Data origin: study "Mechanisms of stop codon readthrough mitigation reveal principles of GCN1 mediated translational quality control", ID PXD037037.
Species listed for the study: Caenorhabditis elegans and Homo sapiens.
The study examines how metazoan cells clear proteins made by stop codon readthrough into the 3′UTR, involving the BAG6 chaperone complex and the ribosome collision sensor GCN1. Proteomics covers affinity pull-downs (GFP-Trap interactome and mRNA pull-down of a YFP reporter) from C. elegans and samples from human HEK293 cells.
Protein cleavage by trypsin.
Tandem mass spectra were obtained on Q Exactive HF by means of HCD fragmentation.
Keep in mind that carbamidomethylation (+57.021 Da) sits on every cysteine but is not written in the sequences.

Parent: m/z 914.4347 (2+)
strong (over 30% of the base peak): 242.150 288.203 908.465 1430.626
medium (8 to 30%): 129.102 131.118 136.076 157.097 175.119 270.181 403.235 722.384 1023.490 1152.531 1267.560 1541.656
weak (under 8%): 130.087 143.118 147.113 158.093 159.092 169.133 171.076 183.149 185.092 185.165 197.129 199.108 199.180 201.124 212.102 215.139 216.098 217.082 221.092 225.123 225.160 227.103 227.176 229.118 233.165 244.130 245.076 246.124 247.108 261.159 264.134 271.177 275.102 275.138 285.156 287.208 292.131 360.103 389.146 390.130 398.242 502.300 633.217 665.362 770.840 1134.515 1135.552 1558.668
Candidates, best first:
  GVIQYDEDWGYVDIR, probability 0.99
Precursor error: +4.0 ppm
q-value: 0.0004
Protein's organism: Caenorhabditis elegans
Measured neutral mass: 1826.855 Da
Residues the ladder does not order: G1-V2, V12-D13
Annotated peaks: 175.119 = y(1) +R | 288.203 = y(2) +I | 502.300 = y(4) +VD | 665.362 = y(5) +Y | 722.384 = y(6) +G | 908.465 = y(7) +W | 1023.490 = y(8) +D | 1152.531 = y(9) +E | 1267.560 = y(10) +D | 1430.626 = y(11) +Y | 1558.668 = y(12) +Q | 157.097 = b(2) +GV | 270.181 = b(3) +I | 398.242 = b(4) +Q | 158.093 = y(1)-NH3 | 271.177 = y(2)-NH3 | 1134.515 = y(9)-H2O | 1541.656 = y(12)-NH3 | 770.840 = y(12)-H2O 2+ | 129.102 = a(2) | 201.124 = int DI-CO | 217.082 = int DE-CO | 221.092 = int GY | 229.118 = int DI | 242.150 = int IQ | 245.076 = int DE | 264.134 = int QY-CO | 292.131 = int QY | 360.103 = int DED | 136.076 = Y immonium | 159.092 = W immonium